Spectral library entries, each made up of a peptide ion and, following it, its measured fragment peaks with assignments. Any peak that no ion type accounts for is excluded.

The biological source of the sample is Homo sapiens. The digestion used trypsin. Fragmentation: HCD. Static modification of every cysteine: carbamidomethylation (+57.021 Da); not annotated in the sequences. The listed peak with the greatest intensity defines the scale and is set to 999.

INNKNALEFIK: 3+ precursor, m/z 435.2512
(129.103;999) <y1-H2O+>
(147.113;982) <y1+>
(536.309;838) <y4+>
(130.087;710) <y1-NH3+>
(407.266;669) <y3+>
(260.198;571) <y2+>
(834.474;557) <y7+>
(720.432;435) <y6+>
(649.395;400) <y5+>
(518.299;356) <y4-H2O+>
(120.081;349) <immonium F>
(277.120;302) <internal EF>
(228.135;264) <b2+>
(655.355;261) <b6+>
(390.202;243) <internal LEF>
(596.332;226) <y10++ M+1>
(595.832;210) <y10++>
(243.136;203) <internal LE>
(587.324;171) <y10-NH3++>
(249.124;157) <internal EF-CO>
(211.109;147) <b2-NH3+>
(481.790;145) <y8++>
(817.453;137) <y7-NH3+>
(638.330;135) <b6-NH3+>
(229.094;122) <internal NN>
(962.566;119) <y8+>
(357.190;115) <internal NNK>
(567.291;67) <b5-NH3+>
(530.298;65) <y9-NH3++>
(342.175;64) <b3+>
Confidence: 0.99

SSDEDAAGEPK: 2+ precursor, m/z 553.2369
(244.167;999) <y2+>
(931.412;917) <y9+>
(687.332;671) <y7+>
(175.072;663) <b2+>
(147.076;658) <a2+>
(430.228;626) <y4+>
(572.301;499) <y6+>
(501.266;290) <y5+>
(816.370;260) <y8+>
(129.103;248) <y1-H2O+>
(157.061;232) <b2-H2O+>
(245.076;228) <internal DE>
(272.089;209) <b3-H2O+>
(129.066;204) <internal AG>
(102.055;201) <immonium E>
(147.113;169) <y1+>
(360.104;165) <internal DED>
(290.097;127) <b3+>
Confidence: 0.99